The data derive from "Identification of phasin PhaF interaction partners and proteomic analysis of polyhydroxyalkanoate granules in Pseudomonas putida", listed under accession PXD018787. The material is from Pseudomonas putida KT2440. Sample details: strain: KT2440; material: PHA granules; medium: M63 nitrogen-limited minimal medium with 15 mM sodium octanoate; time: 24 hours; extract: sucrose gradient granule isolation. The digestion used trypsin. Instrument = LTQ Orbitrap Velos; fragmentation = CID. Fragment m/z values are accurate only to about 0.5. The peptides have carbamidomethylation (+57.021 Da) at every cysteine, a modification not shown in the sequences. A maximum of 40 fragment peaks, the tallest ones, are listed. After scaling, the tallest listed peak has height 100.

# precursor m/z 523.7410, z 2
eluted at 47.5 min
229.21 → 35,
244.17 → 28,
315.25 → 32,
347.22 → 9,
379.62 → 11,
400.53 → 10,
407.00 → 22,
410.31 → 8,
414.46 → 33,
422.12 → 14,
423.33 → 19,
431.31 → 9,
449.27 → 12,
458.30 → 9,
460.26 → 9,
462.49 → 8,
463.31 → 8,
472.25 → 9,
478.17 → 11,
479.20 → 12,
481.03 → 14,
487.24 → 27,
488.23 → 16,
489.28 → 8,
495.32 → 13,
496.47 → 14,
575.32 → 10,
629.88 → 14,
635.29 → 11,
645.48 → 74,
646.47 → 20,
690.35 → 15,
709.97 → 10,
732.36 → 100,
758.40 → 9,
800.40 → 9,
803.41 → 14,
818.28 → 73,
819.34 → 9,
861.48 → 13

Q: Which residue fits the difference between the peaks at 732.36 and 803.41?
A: Spacing 71.05 -> alanine (A), residue mass 71.04.

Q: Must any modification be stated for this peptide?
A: None.

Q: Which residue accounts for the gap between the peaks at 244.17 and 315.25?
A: The residue matching the gap of 71.08 is alanine (A), residue mass 71.04.

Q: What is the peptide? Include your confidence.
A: DGAAPYDQPL 0.99

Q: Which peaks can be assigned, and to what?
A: y6 = 732.36, b8 = 818.28, y2 = 229.21, b4 = 315.25, b3 = 244.17, b7 = 690.35, y7 = 803.41, y5 = 635.29, b6 = 575.32, b8-H2O = 800.40, y4 = 472.25, b8 iso1 = 819.34

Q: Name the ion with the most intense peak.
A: At m/z 732.36 the ion is y6, which denotes the last 6 residues (PYDQPL), charge 1+.

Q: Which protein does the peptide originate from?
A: Carbamoyltransferase (PP_4944, Q88D83), residues 576 to 585.